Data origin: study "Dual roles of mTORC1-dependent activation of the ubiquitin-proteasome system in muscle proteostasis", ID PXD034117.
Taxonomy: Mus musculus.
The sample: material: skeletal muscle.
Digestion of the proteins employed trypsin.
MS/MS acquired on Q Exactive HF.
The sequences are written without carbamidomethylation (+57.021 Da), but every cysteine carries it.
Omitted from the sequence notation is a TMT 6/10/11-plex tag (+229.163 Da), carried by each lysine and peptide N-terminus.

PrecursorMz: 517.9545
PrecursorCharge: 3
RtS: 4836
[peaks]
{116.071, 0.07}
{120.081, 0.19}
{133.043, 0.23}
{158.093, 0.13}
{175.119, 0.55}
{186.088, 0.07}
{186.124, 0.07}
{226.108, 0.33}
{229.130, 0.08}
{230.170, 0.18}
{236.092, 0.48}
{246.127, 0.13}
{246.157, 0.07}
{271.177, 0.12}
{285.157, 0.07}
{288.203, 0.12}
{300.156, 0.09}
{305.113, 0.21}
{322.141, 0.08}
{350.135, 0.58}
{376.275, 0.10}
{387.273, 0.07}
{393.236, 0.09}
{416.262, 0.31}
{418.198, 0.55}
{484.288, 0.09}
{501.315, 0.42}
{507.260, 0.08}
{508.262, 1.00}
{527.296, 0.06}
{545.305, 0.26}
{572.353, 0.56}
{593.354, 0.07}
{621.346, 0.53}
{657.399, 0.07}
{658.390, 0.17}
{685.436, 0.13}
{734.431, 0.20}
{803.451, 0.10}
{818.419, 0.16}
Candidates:
* YDLLCLEGLAR, probability 0.99
Modified residues: only the fixed ones; Monoisotopic mass: 1550.8330 Da; Matched intensity: 47%; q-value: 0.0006; Taxon: Mus musculus; Residues whose order the peaks leave open: G8-L9
Ion assignments:
immonium C(cam)	133.04
y1-NH3	158.09
y1	175.12
y2-NH3	229.13
whole tag	230.17
y2	246.16
int LEG	300.16
b1	393.24
y4	416.26
b2	508.26
y5-H2O	527.30
y5	545.31
a3	593.35
b3	621.35
y6	658.39
b4	734.43
y7	818.42